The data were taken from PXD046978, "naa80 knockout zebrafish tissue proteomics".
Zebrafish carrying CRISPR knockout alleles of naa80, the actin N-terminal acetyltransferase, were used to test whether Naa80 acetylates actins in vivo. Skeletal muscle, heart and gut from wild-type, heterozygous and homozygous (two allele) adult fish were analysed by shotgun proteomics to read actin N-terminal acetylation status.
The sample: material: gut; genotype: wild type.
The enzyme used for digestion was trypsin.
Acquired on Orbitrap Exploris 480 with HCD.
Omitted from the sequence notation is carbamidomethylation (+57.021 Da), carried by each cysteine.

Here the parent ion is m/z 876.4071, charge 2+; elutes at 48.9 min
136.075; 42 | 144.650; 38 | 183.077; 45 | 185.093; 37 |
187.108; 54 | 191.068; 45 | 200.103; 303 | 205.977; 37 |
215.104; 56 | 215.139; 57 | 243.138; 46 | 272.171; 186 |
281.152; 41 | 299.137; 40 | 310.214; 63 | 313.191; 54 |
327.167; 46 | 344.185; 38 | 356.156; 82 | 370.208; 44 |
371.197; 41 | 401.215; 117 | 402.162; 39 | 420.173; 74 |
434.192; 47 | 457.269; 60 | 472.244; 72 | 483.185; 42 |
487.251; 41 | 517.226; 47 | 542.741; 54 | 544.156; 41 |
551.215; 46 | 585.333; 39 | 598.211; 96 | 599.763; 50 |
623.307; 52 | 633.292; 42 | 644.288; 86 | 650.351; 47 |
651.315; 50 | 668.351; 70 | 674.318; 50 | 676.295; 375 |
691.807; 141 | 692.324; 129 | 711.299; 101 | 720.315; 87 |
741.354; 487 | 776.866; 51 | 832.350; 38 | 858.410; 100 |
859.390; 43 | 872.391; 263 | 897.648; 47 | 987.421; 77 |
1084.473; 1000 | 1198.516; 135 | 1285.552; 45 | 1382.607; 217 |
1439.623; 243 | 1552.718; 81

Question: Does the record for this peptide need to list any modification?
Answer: No, nothing to report.

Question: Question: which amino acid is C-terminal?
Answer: That is arginine (R).

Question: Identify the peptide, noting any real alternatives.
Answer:
1. AQLGPSNPDMPQDEPR - 99%

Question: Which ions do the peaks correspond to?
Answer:
  183.077 b2-NH3
  185.093 int PS
  200.103 b2
  272.171 y2
  299.137 int PSN
  313.191 b3
  356.156 int GPSN
  370.208 b4
  401.215 y3
  542.741 y9++
  599.763 y10++
  651.315 b7-NH3
  691.807 y12++
  720.315 y13++
  741.354 y6
  776.866 y14++
  872.391 y7
  987.421 y8
  1084.473 y9
  1198.516 y10
  1285.552 y11
  1382.607 y12
  1439.623 y13
  1552.718 y14

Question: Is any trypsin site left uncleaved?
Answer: Zero missed sites.

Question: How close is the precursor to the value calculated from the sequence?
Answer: That is an error of +3.0 ppm, since the calculated m/z is 876.4045.

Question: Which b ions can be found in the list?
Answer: b2, b3 and b4.

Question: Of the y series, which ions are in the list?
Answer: y2, y3, y6, y7, y8, y9, y10, y11, y12, y13 and y14.